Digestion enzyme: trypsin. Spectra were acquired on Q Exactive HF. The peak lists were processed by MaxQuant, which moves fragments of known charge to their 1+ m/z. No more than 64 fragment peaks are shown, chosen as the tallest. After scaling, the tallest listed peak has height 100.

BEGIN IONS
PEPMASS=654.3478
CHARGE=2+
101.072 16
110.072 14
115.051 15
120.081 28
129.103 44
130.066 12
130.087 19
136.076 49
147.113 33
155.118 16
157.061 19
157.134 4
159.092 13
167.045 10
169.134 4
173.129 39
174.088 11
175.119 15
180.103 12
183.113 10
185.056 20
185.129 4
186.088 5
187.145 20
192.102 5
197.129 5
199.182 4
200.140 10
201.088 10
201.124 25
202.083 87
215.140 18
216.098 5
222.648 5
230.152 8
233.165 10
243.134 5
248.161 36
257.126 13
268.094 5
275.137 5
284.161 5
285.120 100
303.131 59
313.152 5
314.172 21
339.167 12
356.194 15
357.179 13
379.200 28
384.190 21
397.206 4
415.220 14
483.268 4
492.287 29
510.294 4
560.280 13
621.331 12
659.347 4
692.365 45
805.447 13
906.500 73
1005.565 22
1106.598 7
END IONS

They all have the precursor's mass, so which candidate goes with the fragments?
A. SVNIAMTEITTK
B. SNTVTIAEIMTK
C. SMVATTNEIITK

Best fit: B

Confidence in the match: very high
Ion assignments: 147.113 -> y1 | 248.161 -> y2 | 379.200 -> y3 | 492.287 -> y4 | 621.331 -> y5 | 692.365 -> y6 | 805.447 -> y7 | 906.500 -> y8 | 1005.565 -> y9 | 202.083 -> b2 | 303.131 -> b3 | 129.103 -> y1-H2O | 130.087 -> y1-NH3 | 230.152 -> y2-H2O | 185.056 -> b2-NH3 | 285.120 -> b3-H2O | 384.190 -> b4-H2O | 174.088 -> a2 | 275.137 -> a3 | 157.134 -> internal IA-CO | 173.129 -> internal TV-CO | 183.113 -> internal TV-H2O | 185.129 -> internal IA | 187.145 -> internal TI-CO | 197.129 -> internal TI-H2O | 201.088 -> internal AE | 201.124 -> internal TV | 215.140 -> internal TI | 216.098 -> internal NT | 243.134 -> internal EI | 314.172 -> internal IAE | 415.220 -> internal TIAE